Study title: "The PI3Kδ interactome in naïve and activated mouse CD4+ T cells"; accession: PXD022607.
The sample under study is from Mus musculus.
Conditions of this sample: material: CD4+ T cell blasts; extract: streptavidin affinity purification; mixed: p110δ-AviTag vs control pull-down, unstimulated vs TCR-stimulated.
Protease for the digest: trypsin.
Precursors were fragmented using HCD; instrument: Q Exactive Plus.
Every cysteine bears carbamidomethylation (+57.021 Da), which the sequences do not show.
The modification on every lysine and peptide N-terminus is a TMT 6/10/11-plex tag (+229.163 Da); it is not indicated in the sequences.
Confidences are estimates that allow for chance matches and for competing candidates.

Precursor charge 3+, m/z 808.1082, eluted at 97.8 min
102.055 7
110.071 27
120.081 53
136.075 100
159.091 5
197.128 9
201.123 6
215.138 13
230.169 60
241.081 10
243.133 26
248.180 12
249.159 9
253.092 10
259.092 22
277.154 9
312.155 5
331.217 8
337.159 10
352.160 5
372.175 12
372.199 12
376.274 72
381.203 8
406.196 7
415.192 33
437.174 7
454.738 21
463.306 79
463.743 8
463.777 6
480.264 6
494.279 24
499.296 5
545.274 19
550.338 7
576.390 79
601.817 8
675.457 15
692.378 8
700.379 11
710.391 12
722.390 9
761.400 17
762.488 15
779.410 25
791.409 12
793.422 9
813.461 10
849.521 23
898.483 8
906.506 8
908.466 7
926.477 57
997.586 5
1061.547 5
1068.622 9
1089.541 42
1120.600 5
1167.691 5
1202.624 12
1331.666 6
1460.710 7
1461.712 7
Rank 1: TYPTSFYLEEISSVISK
Est. probability: 99%
PTMs: only the fixed ones
Calculated mass: 2421.3085 Da
Mass error: -2.4 ppm
Matched intensity: 73%
Bond coverage: 15 of 16
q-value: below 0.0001
From protein: Transcription elongation factor, mitochondrial (Tefm, Q5SSK3)
Position in protein: 208-224
Species: Mus musculus
Precursor neutral mass: 2421.303 Da
Assignments:
- immonium E, 102.06
- immonium F, 120.08
- immonium Y, 136.08
- int. IS, 201.12
- int. LE-CO, 215.14
- intact tag, 230.17
- int. EE-H2O, 241.08
- int. LE, 243.13
- int. YL-CO, 249.16
- int. EE, 259.09
- int. YL, 277.15
- b1, 331.22
- int. LEE, 372.18
- y1, 376.27
- int. YLE, 406.20
- y2, 463.31
- b2, 494.28
- y3, 576.39
- y4, 675.46
- b4, 692.38
- b5-H2O, 761.40
- y5, 762.49
- b5, 779.41
- y6, 849.52
- a6, 898.48
- b6-H2O, 908.47
- b6, 926.48
- a7, 1061.55
- b7, 1089.54
- b8, 1202.62
- b9, 1331.67
- b10, 1460.71
- b10 M+1, 1461.71